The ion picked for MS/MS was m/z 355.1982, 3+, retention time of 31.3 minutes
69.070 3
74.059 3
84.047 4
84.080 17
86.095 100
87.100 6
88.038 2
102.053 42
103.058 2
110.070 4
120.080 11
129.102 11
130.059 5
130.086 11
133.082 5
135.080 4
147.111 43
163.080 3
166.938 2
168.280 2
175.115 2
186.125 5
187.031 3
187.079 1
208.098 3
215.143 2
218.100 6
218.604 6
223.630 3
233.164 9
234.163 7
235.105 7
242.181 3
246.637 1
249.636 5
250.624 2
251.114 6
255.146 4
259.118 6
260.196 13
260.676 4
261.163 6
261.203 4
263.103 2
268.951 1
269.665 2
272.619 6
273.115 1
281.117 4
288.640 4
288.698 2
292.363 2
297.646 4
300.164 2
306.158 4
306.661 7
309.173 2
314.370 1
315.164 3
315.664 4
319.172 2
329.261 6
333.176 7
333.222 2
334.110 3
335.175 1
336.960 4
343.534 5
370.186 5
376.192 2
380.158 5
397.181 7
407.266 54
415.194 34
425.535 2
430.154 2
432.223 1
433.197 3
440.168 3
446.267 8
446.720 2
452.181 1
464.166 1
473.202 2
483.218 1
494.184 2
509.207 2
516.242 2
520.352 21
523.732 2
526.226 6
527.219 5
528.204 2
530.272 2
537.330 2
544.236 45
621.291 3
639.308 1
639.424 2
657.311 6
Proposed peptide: KGNDEIFIK
Conf.: 0.99
Elemental formula: C48H78N12O15 | Share of listed intensity explained: 65% | Backbone bonds with an ion: 7 of 8 | Source protein: Hyaluronan/mRNA-binding protein domain-containing protein (L484_024026, W9RPW5) | Location: 303-311 | Neutral mass: 1062.573 Da | Order taken from the database: K1-G2
Peak identities: 86.095: immonium L/I, 407.266: y3+, 544.236: b5+, 147.111: y1+, 102.053: immonium E, 415.194: b4+, 520.352: y4+, 84.080: immonium K-NH3, 260.196: y2+, 129.102: y1-H2O+, 130.086: y1-NH3+, 120.080: immonium F, 397.181: b4-H2O+, 87.100: immonium L/I iso1, 272.619: b5++, 526.226: b5-H2O+, 657.311: b6+, 527.219: b5-NH3+, 186.125: b2+, 260.676: y4++, 208.098: b4++, 74.059: y1++, 88.038: immonium D, 103.058: immonium E iso1, 300.164: b3+, 639.308: b6-H2O+

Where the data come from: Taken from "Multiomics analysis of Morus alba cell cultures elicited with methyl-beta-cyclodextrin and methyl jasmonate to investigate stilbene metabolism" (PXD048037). Taxon: Morus alba. Sample details: material: suspension culture cells; extract: total protein, phenol extraction, tryptic digest; treatment: control (unelicited); time: 72 h. Digestion: trypsin. Instrument used: 6550 iFunnel Q-TOF LC/MS. Fragmentation used: CID.